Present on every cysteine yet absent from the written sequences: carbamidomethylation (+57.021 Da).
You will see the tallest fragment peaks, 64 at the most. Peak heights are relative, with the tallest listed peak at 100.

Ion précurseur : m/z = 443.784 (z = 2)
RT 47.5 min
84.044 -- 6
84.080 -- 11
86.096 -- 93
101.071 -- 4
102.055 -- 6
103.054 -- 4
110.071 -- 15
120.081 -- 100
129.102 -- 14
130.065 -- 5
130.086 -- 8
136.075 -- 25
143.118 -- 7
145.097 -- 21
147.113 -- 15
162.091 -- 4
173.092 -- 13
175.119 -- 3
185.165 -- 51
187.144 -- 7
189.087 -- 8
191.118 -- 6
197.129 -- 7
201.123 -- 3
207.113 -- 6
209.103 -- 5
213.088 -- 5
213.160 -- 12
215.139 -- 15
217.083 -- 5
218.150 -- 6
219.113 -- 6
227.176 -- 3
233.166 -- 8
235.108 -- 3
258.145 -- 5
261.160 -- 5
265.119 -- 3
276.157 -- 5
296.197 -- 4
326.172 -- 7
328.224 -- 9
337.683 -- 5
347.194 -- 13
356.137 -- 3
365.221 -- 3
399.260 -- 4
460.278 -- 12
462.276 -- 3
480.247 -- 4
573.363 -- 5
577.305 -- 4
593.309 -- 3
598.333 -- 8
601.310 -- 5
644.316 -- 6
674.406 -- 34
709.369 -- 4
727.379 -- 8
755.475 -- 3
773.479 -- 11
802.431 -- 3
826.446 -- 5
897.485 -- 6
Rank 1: IVTLLAEK, 99%
PTMs: none
Elemental formula: C41H75N9O12
Matched intensity: 46%
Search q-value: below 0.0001
From protein: ATP-dependent RNA helicase (TGME49_251480, S8EW15)
Position in protein: 383-390
Measured neutral mass: 885.553 Da
Stretches of unproven order: none
Interpreted peaks: 84.044: Imm-E-18, 84.080: Imm-K-17, 86.096: Imm-L/I, 102.055: Imm-E, 129.102: y1-18, 130.086: y1-17, 147.113: y1, 185.165: a2, 213.160: b2, 258.145: y2-18, 276.157: y2, 296.197: b3-18, 328.224: TLL internal, 347.194: y3, 399.260: TLLA internal, 460.278: y4, 573.363: y5, 674.406: y6, 755.475: y7-18, 773.479: y7
Likely interfering peptide: TALFAVEGVHASK, 3+, precursor 443.91. Ions: 173.092: b2, 598.333: y6, 727.379: y7, 826.446: y8, 897.485: y9

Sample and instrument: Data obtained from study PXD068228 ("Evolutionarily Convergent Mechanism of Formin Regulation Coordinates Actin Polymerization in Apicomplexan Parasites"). Species of origin: Toxoplasma gondii ME49. Sample conditions: strain: ME49; extract: in-gel tryptic digest. The proteins underwent trypsin digestion. MS instrument: Orbitrap Eclipse.